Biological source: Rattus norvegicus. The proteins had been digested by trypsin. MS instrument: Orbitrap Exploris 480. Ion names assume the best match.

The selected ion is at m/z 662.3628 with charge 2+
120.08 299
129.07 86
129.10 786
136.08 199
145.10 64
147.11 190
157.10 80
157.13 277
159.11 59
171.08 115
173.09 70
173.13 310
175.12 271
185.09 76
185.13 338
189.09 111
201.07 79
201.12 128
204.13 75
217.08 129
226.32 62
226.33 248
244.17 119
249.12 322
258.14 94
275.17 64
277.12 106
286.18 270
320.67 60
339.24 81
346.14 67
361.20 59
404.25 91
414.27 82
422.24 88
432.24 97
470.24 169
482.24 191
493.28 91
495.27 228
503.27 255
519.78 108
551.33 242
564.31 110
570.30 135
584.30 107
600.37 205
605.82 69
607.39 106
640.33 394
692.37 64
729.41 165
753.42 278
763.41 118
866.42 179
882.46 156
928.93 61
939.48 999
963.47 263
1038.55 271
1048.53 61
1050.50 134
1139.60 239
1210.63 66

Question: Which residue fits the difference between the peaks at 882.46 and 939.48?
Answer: The step is 57.02; glycine (G) has residue mass 57.02 and matches it.

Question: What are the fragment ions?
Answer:
| m/z | ion |
|---|---|
| 175.12 | y1 +R |
| 361.20 | y2 +W |
| 432.24 | y3 +A |
| 503.27 | y4 +A |
| 640.33 | y5 +H |
| 753.42 | y6 +L |
| 882.46 | y7 +E |
| 939.48 | y8 +G |
| 470.24 | y8(2+) |
| 1038.55 | y9 +V |
| 519.78 | y9(2+) |
| 1139.60 | y10 +T |
| 570.30 | y10(2+) |
| 1210.63 | y11 +A |
| 605.82 | y11(2+) |
| 185.13 | b2 +LA |
| 286.18 | b3 +T |
| 157.13 | a2 |
| 129.10 | int VG-CO |
| 145.10 | int AT-CO |
| 157.10 | int VG |
| 173.09 | int AT |
| 173.13 | int TV-CO |
| 201.12 | int TV |
| 258.14 | int TVG |

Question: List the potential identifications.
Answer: LATVGELHAAWR
Reliability: 0.99

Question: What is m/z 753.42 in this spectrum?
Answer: That peak, m/z 753.42, is y6: the last 6 residues (LHAAWR), charge 1+.

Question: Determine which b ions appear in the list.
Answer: b2 and b3.